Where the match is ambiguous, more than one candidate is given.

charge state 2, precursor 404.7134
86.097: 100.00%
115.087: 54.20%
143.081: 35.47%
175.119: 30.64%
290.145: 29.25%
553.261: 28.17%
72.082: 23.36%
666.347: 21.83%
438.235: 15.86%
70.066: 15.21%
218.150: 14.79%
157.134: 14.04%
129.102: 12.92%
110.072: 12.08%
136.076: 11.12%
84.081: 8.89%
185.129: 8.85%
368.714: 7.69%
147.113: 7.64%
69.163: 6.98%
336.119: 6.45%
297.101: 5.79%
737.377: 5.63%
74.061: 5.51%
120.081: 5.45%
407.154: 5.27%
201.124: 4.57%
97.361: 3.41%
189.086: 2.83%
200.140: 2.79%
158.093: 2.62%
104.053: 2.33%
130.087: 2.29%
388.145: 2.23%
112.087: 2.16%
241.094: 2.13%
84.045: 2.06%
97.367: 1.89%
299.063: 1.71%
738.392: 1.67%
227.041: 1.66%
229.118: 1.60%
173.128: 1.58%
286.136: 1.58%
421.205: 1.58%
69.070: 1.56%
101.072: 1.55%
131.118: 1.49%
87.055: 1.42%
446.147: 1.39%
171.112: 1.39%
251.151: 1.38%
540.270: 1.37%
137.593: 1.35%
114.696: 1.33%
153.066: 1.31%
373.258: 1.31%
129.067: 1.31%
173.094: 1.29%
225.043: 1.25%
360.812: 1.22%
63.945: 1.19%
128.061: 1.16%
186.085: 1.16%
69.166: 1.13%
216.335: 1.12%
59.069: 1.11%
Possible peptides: {"AALDGYAK": "99%"}
Modifications: none
Molecular formula: C36H57N9O12
Calculated mass: 807.4127 Da
Cleavages seen: 6 of 7
From protein: ATP synthase subunit alpha (atpA, A1B8N8)
Protein's organism: Paracoccus denitrificans
Precursor neutral mass: 807.412 Da
Residues the ladder does not order: G5-Y6
Peak identities: Imm-K-NH3 (84.081), Imm-L/I (86.097), a2 (115.087), y1-H2O (129.102), y1-NH3 (130.087), Imm-Y (136.076), b2 (143.081), y1 (147.113), int. AL-CO (157.134), int. AL (185.129), y2-H2O (200.140), y2-NH3 (201.124), y2 (218.150), int. LD (229.118), int. DGY (336.119), int. DGYA (407.154), y4-NH3 (421.205), y4 (438.235), y5 (553.261), y6 (666.347), y7 (737.377)

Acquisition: The specimen is from Paracoccus denitrificans SD1. Conditions of this sample: material: cells. Protease: trypsin. Acquisition: HCD on Orbitrap Exploris 480.